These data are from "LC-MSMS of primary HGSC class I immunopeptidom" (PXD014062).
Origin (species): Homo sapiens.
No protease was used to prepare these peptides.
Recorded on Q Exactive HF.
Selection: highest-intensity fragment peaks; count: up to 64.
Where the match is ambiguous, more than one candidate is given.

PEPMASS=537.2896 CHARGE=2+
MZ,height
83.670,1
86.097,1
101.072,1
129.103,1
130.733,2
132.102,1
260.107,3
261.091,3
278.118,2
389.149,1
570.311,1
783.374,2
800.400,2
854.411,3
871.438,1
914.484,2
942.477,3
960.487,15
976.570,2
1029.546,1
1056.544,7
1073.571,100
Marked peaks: 132.102 is y1 +L | 570.311 is b4 | 800.400 is b6 +TE | 871.438 is b7 +A | 942.477 is b8 +A | 783.374 is b6-NH3 | 854.411 is b7-NH3 | 914.484 is a8 | 1073.571 is precursor | 86.097 is Imm-L/I | 101.072 is Imm-Q
Best candidate: RQRETEAAL (0.90)
Modifications: none | Molecular formula: C43H76N16O16 | Calculated mass: 1072.5625 Da | Precursor error: +2.0 ppm | Share of listed intensity explained: 76% | Cleavages seen: 4 of 8 | Protein's organism: Homo sapiens | Residues the ladder does not order: R1-E4, T5-E6